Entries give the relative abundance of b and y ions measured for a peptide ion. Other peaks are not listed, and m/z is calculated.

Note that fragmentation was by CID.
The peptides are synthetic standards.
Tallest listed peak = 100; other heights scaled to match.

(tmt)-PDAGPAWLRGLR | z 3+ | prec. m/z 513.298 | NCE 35
175.119,6(y1) 307.708,1(y5^2) 345.224,8(y3) 400.748,2(y6^2) 436.267,2(y7^2)
442.250,64(b2) 484.793,12(y8^2) 501.326,6(y4) 548.822,100(y10^2) 570.308,24(b4)
597.335,22(b9^2) 606.336,4(y11^2) 614.410,1(y5) 625.846,9(b10^2) 682.388,23(b11^2)
738.398,17(b6) 800.489,1(y6) 924.478,3(b7)

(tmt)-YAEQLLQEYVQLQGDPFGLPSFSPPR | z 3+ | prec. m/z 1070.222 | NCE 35
369.224,13(y3) 456.257,16(y4) 593.313,2(b3) 601.322,4(y11^2) 603.325,16(y5)
687.346,2(y13^2) 690.357,1(y6) 721.372,2(b4) 751.375,1(y14^2) 787.410,100(y7)
807.917,2(y15^2) 834.456,6(b5) 871.947,2(y16^2) 900.494,6(y8) 921.481,1(y17^2)
947.540,24(b6) 957.515,14(y9) 1075.599,5(b7) 1201.636,21(y11) 1204.641,8(b8)
1316.663,5(y12) 1367.704,12(b9) 1373.685,14(y13) 1466.773,21(b10) 1501.743,2(y14)
1594.831,9(b11) 1707.916,14(b12) 1835.974,10(b13) 1892.996,1(b14)

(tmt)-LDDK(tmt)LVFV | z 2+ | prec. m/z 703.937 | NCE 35
343.254,11(b1) 458.281,33(b2) 465.787,11(b4^2) 475.300,7(y6^2) 522.329,63(b5^2)
571.863,100(b6^2) 573.308,78(b3) 645.397,85(b7^2) 834.565,37(y5) 949.592,19(y6)
1064.619,7(y7)

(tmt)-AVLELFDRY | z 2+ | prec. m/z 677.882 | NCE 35
300.642,2(y4^2) 301.207,20(b1) 338.182,59(y2) 400.276,23(b2) 453.209,3(y3)
513.360,22(b3) 587.345,52(b8^2) 600.278,7(y4) 642.402,75(b4) 713.362,45(y5)
755.486,46(b5) 842.404,15(y6) 902.555,21(b6) 955.488,29(y7) 1017.582,100(b7)
1054.557,29(y8)

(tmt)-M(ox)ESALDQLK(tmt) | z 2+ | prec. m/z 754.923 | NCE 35
376.276,22(y1) 377.206,5(b1) 489.360,9(y2) 506.248,11(b2) 593.280,3(b3)
617.418,100(y3) 664.317,7(b4) 732.445,14(y4) 777.401,7(b5) 845.529,9(y5)
892.428,61(b6) 916.567,7(y6) 1003.599,20(y7) 1020.487,5(b7) 1132.641,8(y8)
1133.571,12(b8)

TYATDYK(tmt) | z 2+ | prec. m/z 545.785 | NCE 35
265.118,55(b2) 336.155,38(b3) 376.276,100(y1) 378.210,5(y4^2) 413.729,25(y5^2)
437.203,26(b4) 495.261,17(y6^2) 539.339,65(y2) 552.230,7(b5) 654.366,59(y3)
715.293,22(b6) 755.414,69(y4) 826.451,93(y5)

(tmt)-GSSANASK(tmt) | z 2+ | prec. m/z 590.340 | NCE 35
287.192,25(b1) 324.698,1(y4^2) 374.224,38(b2) 376.276,100(y1) 447.248,12(y7^2)
461.256,50(b3) 463.308,91(y2) 532.293,69(b4) 534.345,65(y3) 646.336,71(b5)
648.388,69(y4) 717.373,62(b6) 719.425,68(y5) 804.405,58(b7) 806.457,67(y6)
893.489,45(y7)

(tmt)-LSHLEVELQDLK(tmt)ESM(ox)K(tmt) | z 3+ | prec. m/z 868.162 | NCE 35
605.367,100(y6^2) 783.452,25(y9^2) 809.472,25(b5) 897.508,25(y11^2) 932.551,25(b12^2)
997.072,50(b13^2) 1037.583,25(b7) 1130.617,50(y15^2) 1393.752,50(b10)

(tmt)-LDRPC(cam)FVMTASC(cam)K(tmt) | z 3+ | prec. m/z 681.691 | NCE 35
343.254,14(b1) 376.276,29(y1) 458.281,29(b2) 536.306,29(y2) 559.305,43(b7^2)
614.382,14(b3) 623.338,100(y3) 624.825,57(b8^2) 666.819,57(y9^2) 675.349,14(b9^2)
694.376,43(y4) 710.868,14(b10^2) 711.435,29(b4) 754.384,29(b11^2) 793.396,57(y11^2)
795.423,43(y5) 850.910,29(y12^2) 926.464,43(y6)

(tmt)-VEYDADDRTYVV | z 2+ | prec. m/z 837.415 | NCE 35
329.239,8(b1) 376.701,2(y6^2) 434.214,1(y7^2) 458.281,15(b2) 597.285,13(b8^2)
608.778,3(y10^2) 621.345,6(b3) 637.367,34(y5) 647.809,3(b9^2) 673.299,7(y11^2)
729.341,13(b10^2) 736.371,61(b4) 752.394,100(y6) 778.875,44(b11^2) 807.409,7(b5)
867.421,2(y7) 922.436,89(b6) 938.458,39(y8) 1037.463,29(b7) 1053.485,4(y9)
1216.548,10(y10) 1345.591,9(y11)

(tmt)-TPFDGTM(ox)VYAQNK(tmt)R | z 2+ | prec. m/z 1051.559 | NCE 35
690.366,100(b4) 706.880,29(y10^2) 845.515,7(y5) 886.454,29(y13^2) 1412.752,79(y10)
1771.900,14(y13)